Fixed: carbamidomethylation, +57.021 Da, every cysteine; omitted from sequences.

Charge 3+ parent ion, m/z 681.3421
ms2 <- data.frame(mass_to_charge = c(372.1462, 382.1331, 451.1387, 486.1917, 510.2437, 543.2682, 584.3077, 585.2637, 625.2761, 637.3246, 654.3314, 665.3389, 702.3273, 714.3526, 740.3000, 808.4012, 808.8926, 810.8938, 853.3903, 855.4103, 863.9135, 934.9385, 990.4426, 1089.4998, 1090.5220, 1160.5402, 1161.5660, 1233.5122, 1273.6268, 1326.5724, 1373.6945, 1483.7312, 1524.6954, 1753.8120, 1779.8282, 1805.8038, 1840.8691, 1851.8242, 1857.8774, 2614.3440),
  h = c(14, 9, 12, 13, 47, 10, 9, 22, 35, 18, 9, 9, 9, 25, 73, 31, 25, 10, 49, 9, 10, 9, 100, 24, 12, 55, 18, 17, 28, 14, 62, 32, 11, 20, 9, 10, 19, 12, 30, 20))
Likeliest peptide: ALNQDQVIAVHIDN(+0.98)GFMR (high, 99%)
Calculated mass: 2041.0051 Da | Precursor error: -0.3 ppm | Matched intensity: 59% | Cleavages seen: 10 of 17 | Taxon: Mus musculus | Residues whose order the peaks leave open: A1-L2, N3-Q4, D5-V7, G15-R18
Fragment ions:
990.4426,y8
740.3000,y6
1160.5402,y10
853.3903,y7
510.2437,y4
625.2761,y5
1483.7312,y13-NH3
808.4012,y14++
1857.8774,y16
1273.6268,y11
1089.4998,y9
1840.8691,y16-NH3
637.3246,y11++
486.1917,int NQDQ
863.9135,y15-NH3++

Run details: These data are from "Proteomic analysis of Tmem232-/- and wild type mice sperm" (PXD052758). Species sampled: Mus musculus. Sample details: material: sperm from caudal epididymis; time: 8 weeks old; multiplexed genotypes: Tmem232 knockout and wild type. Proteolytic enzyme: trypsin. Data were collected on timsTOF Pro. Note that fragments of known charge are reported as if singly charged.